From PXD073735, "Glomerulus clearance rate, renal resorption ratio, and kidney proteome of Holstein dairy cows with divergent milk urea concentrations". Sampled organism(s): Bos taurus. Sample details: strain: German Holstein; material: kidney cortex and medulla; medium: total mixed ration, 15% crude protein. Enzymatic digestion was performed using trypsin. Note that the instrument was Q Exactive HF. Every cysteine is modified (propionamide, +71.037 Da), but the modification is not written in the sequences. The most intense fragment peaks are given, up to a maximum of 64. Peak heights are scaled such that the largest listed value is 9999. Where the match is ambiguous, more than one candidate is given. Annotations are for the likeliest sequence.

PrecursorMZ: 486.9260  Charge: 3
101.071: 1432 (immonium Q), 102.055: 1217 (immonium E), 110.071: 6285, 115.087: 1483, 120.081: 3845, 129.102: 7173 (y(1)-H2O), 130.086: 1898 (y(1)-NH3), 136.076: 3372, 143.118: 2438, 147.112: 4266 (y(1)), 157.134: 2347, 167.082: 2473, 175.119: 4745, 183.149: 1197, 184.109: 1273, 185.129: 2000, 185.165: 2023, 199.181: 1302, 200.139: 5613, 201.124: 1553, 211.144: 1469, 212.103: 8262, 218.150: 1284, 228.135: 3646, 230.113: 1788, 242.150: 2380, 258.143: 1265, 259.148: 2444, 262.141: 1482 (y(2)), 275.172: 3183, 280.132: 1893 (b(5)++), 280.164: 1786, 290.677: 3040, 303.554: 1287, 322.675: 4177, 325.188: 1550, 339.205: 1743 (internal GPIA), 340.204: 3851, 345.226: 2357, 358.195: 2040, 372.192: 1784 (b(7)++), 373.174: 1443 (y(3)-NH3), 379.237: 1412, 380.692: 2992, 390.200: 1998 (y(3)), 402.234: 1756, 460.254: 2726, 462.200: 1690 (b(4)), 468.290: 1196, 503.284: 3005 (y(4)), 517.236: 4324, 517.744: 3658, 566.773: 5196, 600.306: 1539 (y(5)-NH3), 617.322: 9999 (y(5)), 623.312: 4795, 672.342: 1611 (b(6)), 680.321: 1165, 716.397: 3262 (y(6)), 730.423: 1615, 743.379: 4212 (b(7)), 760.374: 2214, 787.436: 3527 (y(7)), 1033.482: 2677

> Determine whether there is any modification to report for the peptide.
Yes, it has oxidation on M1.

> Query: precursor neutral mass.
Multiplying (m/z − 1.00728) by 3 gives a neutral mass of 1457.756 Da.

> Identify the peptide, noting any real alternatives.
1. M[Oxidation]EKGPIAVNIQDK (confidence 99%)

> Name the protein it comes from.
Sterol carrier protein 2 (SCP2, A0AAA9TLA7), residues 134 to 146.

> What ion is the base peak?
At m/z 617.322 the ion is y(5), which denotes the last 5 residues (NIQDK), charge 1+.

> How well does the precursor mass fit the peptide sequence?
+0.9 ppm, based on a calculated m/z of 486.9255.

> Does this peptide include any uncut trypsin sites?
Cleavage did not occur after K3; the total is 1.